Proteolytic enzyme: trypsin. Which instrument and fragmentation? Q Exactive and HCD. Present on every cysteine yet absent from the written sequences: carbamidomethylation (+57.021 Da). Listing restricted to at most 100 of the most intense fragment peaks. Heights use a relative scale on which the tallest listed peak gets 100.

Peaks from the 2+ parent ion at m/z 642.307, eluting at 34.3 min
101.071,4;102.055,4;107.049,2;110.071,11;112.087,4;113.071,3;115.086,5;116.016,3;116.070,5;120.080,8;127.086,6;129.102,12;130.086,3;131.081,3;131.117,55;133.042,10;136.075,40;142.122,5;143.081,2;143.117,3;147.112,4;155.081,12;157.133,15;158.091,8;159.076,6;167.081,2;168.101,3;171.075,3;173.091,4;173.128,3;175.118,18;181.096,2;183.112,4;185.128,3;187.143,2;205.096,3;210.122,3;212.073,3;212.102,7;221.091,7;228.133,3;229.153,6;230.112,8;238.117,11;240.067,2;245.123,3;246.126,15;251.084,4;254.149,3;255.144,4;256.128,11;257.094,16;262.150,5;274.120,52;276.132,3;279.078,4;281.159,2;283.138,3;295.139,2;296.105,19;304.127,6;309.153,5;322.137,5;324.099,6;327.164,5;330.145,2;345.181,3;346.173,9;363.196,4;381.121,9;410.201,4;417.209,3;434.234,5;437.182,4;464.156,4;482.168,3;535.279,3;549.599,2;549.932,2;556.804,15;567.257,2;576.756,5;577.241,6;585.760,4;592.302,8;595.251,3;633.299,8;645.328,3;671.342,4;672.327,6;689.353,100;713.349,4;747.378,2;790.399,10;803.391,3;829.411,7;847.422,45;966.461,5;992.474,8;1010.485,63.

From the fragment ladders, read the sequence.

From precursor m/z 642.307 and charge 2+, the neutral mass comes to 1282.599 Da.

y ladder, starting at 19.018 for water plus a proton, read from the C-terminus:
y1 175.118: +156.100 = R
y2 262.150: +87.032 = S
y3 363.196: +101.046 = T
y4 434.234: +71.038 = A
y5 535.279: +101.045 = T
y6 592.302: +57.023 = G
y7 689.353: +97.051 = P
y8 790.399: +101.046 = T
y9 847.422: +57.023 = G
y10 1010.485: +163.063 = Y
From the last y ion to the intact peptide (MH+): 273.12 = a gap that fits C(+57.02) + L/I, or S + W (order open)

The b-ion series, read from the N-terminus, with a start of 1.007 (one proton):
b2 274.120: +273.113 = a gap that fits C(+57.02) + L/I, or S + W (order open)
b3 437.182: +163.062 = Y
b5 595.251: +158.069 = a gap that fits A + S, or G + T (order open)

These steps get as far as [273.113]YGTPGTATSR, leaving the gaps open.

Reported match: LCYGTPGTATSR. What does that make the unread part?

- LC[+57.0215]: calculated 273.115, observed 273.113
Total: 1282.598 Da calculated, 1282.599 Da from the precursor.

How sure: firm, 99%
Assigned peaks: y7 689.353; y10 1010.485; b2 274.120; y9 847.422; imm Y 136.075; internal-CY-CO 296.105; y1 175.118; a2 246.126; internal-PG 155.081; internal-GTP 256.128; internal-GTP-H2O 238.117; imm C(cam) 133.042; y8 790.399; internal-CYG 381.121; y3-NH3 346.173; y10-H2O 992.474; y6 592.302; internal-GTA 230.112; y1-NH3 158.091; p-H2O++ 633.299; y9-H2O 829.411; internal-YG 221.091; internal-GTA-H2O 212.102; b5-H2O 577.241; internal-PG-CO 127.086; y7-NH3 672.327; internal-YGT-H2O 304.127; internal-CY 324.099; internal-GT 159.076; internal-YGT 322.137; internal-PGTA 327.164; y4 434.234; y2 262.150; y11-H2O++ 576.756; imm R-NH3 112.087; internal-TA 173.091; y11++ 585.760; b3 437.182; y3 363.196; y7-H2O 671.342; b5 595.251; y2-NH3 245.123; y7++ 345.181; y4-NH3 417.209; internal-CYGT 482.168; y5 535.279; internal-GT-CO 131.081; a5 567.257